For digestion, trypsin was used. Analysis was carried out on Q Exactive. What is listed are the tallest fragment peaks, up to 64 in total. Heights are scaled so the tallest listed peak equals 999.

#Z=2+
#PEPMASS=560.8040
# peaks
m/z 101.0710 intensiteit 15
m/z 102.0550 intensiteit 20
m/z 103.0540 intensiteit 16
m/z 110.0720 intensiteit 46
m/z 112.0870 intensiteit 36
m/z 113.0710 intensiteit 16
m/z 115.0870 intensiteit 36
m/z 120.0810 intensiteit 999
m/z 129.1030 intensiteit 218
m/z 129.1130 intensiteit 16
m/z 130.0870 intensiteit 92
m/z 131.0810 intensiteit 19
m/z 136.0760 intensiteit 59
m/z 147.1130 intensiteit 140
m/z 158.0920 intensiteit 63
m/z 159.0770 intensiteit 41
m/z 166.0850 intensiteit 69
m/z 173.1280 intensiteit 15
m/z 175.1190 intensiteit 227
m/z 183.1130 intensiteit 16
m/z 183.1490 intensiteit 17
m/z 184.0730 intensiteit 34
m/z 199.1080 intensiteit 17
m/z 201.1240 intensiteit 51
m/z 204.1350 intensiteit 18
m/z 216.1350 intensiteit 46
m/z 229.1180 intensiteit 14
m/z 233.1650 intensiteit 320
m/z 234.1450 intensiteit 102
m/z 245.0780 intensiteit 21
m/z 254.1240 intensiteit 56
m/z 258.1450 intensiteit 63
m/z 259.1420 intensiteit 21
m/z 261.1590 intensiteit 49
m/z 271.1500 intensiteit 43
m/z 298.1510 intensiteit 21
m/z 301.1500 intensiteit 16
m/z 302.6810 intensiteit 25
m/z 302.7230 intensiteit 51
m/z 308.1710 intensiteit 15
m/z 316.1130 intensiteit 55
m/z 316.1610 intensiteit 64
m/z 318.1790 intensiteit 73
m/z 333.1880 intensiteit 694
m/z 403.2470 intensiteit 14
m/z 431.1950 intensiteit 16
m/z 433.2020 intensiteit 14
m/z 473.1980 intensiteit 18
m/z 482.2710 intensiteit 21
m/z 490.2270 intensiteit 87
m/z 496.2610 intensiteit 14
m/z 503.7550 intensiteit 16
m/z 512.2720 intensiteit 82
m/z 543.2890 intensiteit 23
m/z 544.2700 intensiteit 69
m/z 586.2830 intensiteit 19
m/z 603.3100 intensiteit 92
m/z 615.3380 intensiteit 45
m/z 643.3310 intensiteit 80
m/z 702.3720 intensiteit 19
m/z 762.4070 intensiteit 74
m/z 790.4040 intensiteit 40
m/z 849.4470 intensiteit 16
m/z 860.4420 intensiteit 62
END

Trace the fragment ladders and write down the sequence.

The precursor ion at m/z 560.8040 carries charge 2+, so its neutral mass is 1119.593 Da.

y series (read from the C-terminus; start 19.018, water plus a proton):
y1 147.1130: +128.0952 = K
y2 204.1350: +57.0220 = G
y3 318.1790: +114.0440 = N
y4 433.2020: +115.0230 = D
y5 490.2270: +57.0250 = G
y6 603.3100: +113.0830 = L/I
y7 702.3720: +99.0620 = V
y9 860.4420: +158.0700 = possibly A + S, or G + T (order not shown)
Remainder from the last y ion to MH+: 260.16 = possibly F + L/I (order not shown)

So far the sequence reads [260.16 Da][158.0700 Da]VLGDNGK, with masses in place of the unread parts. L is written for L/I.

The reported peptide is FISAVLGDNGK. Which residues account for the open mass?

Gap 260.16 -> FI (260.152)
Gap 158.0700 -> SA (158.069)
Peptide mass: 1119.592 Da (calculated).

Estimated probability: 0.99
Peak identities: [(147.1130, "y1"), (204.1350, "y2"), (318.1790, "y3"), (433.2020, "y4"), (490.2270, "y5"), (603.3100, "y6"), (702.3720, "y7"), (860.4420, "y9"), (261.1590, "b2"), (129.1030, "y1-H2O"), (130.0870, "y1-NH3"), (301.1500, "y3-NH3"), (473.1980, "y5-NH3"), (586.2830, "y6-NH3"), (233.1650, "a2"), (131.0810, "int SA-CO"), (159.0770, "int SA"), (173.1280, "int IS-CO"), (183.1130, "int IS-H2O"), (201.1240, "int IS"), (258.1450, "int SAV"), (120.0810, "immonium F")]